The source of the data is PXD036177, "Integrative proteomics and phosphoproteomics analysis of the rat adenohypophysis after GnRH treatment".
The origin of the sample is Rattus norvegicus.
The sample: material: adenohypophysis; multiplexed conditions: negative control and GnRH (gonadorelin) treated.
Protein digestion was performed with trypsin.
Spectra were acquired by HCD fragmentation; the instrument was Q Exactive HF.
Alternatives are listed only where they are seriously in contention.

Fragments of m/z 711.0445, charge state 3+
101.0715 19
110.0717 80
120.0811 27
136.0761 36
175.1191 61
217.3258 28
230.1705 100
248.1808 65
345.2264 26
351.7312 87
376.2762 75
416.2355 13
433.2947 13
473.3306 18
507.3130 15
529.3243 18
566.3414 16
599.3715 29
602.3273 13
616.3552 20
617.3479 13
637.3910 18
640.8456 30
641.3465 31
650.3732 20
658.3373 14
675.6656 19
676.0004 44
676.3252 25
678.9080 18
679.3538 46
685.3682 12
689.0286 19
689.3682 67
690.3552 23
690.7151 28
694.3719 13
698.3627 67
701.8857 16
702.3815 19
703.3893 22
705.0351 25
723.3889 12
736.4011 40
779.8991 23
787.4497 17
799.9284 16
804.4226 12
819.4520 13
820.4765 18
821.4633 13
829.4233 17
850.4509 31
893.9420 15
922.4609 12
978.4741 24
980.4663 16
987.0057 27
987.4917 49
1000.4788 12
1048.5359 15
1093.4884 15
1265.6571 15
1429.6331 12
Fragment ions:
- 175.1191: y1 +R
- 345.2264: y3 +GL
- 736.4011: y6 +YVE
- 980.4663: y8 +ED
- 1429.6331: y12
- 351.7312: b2²⁺ +[TMT6plex]-K[TMT6plex]D
- 640.8456: b7²⁺
- 698.3627: b8²⁺ +D
- 779.8991: b9²⁺ +Y
- 829.4233: b10²⁺ +V
- 893.9420: b11²⁺ +E
- 922.4609: b12²⁺ +G
- 689.3682: b8-H2O²⁺
- 705.0351: parent-H2O³⁺
- 101.0715: Imm-Q
- 136.0761: Imm-Y
- 230.1705: whole tag
- 641.3465: b7²⁺ isotope
Putative IDs:
  [TMT6plex]-K[TMT6plex]DQGTYEDYVEGLR (prob. 99%)
Elemental formula: C88[13C]8H149N21[15N]2O31 | Monoisotopic mass: 2130.0999 Da | Precursor mass error: +5.5 ppm | Intensity explained: 39% | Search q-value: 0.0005 | Measured neutral mass: 2130.112 Da